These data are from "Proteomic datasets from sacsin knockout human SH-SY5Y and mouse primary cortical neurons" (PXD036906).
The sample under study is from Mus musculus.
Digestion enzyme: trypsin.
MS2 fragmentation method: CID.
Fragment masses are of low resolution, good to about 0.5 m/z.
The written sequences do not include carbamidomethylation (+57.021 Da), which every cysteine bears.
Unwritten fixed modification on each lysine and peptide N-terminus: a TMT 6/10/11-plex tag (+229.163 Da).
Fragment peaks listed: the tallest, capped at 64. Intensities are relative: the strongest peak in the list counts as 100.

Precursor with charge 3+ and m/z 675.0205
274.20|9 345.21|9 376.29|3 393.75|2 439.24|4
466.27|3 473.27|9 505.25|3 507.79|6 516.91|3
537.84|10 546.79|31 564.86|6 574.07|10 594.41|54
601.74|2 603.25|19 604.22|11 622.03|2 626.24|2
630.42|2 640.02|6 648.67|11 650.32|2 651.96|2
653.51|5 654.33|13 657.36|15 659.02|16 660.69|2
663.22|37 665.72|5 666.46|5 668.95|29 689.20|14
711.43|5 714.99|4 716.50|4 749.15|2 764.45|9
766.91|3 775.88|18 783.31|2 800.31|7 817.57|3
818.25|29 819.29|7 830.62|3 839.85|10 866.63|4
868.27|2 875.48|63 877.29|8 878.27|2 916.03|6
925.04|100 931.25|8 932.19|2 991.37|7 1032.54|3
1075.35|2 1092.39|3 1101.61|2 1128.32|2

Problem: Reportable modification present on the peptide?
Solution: The answer is no.

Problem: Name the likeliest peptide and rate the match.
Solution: QFVCINTLEDTQAVR (secure)

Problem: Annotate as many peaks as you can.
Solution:
| m/z | ion |
|---|---|
| 274.20 | y2+ |
| 345.21 | y3+ or y6++ |
| 466.27 | y8++ |
| 473.27 | y4+ |
| 505.25 | b2+ |
| 516.91 | y9++ |
| 537.84 | b7-H2O++ |
| 546.79 | b7++ |
| 574.07 | y5+ or y10++ |
| 594.41 | b8-H2O++ |
| 603.25 | b8++ |
| 630.42 | y11++ |
| 659.02 | b9-H2O++ |
| 668.95 | precursor-H2O+++ |
| 689.20 | y6+ |
| 764.45 | b4+ |
| 775.88 | b11++ |
| 818.25 | y7+ |
| 819.29 | y7+ iso1 |
| 839.85 | b12++ |
| 875.48 | b13++ |
| 877.29 | b5+ |
| 878.27 | b5+ iso1 |
| 925.04 | b14++ |
| 931.25 | y8+ |
| 932.19 | y8+ iso1 |
| 991.37 | b6+ |
| 1032.54 | y9+ |
| 1092.39 | b7+ |

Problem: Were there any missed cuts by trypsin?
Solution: No.

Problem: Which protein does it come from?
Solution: WD repeat-containing protein 47 (Wdr47, Q8CGF6), residues 597 to 611.

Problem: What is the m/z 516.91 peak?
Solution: That's y9++ at m/z 516.91, in other words the last 9 residues (TLEDTQAVR), charge 2+.

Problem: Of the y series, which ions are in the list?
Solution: y2, y4, y6, y7, y8, y9 and y11.